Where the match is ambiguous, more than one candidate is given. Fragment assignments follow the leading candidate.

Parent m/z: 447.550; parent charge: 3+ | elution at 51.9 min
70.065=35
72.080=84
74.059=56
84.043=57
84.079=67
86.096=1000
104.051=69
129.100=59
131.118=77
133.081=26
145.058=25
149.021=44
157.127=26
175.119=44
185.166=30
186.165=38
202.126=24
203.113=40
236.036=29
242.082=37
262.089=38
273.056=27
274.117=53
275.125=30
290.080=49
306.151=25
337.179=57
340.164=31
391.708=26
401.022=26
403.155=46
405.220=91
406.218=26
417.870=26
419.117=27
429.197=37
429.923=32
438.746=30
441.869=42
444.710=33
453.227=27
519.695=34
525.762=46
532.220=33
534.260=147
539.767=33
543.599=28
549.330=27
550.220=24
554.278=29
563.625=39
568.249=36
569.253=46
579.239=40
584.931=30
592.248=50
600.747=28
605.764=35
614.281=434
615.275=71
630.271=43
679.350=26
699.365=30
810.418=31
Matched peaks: 84.043: imm E-H2O | 86.096: imm L/I | 104.051: imm M | 175.119: y1 | 274.117: b2 | 290.080: int(C(+57.02)E) | 340.164: y5-NH3++ | 405.220: y6++ | 441.869: prec-NH3+++ | 444.710: b7++ | 453.227: y3 | 534.260: y8++ | 568.249: y4 | 605.764: y9-NH3++ | 614.281: y9++
Candidates:
* IC(+57.02)EELKDFMR, probability 99%
Backbone bonds with an ion: 6 of 9
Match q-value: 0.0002
Observed mass: 1339.628 Da
Residues the ladder does not order: L5-K6, F8-M9

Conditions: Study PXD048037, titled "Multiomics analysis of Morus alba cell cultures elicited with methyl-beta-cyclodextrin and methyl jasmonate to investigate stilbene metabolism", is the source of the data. The sample comes from Morus alba. Peptides were generated by digestion with trypsin. How were the spectra acquired? On 6550 iFunnel Q-TOF LC/MS, using CID.